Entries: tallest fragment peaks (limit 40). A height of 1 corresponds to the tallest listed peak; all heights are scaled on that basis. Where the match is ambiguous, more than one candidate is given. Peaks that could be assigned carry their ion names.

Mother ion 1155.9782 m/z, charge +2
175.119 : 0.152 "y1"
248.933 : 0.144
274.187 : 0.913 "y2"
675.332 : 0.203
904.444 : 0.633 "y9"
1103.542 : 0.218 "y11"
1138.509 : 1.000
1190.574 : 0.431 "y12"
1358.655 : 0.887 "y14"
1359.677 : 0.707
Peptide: EQC[+57.0215]TGGC[+57.0215]C[+57.0215]PASAQAGTGQTDVR (90%)
Monoisotopic mass: 2309.9423 Da | Error: -0.2 ppm | Bonds covered: 6 of 21 | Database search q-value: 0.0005 | Protein match: Tenascin-X (TNXB, P22105) | Neutral mass: 2309.942 Da

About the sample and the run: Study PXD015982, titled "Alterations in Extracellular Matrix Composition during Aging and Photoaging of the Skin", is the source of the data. Sample source (organism): Homo sapiens. Conditions of this sample: material: skin, forearm (sun-exposed); extract: cellular fraction (NaCl/CHAPS). Digestion protease: trypsin. MS used: LTQ Orbitrap Velos.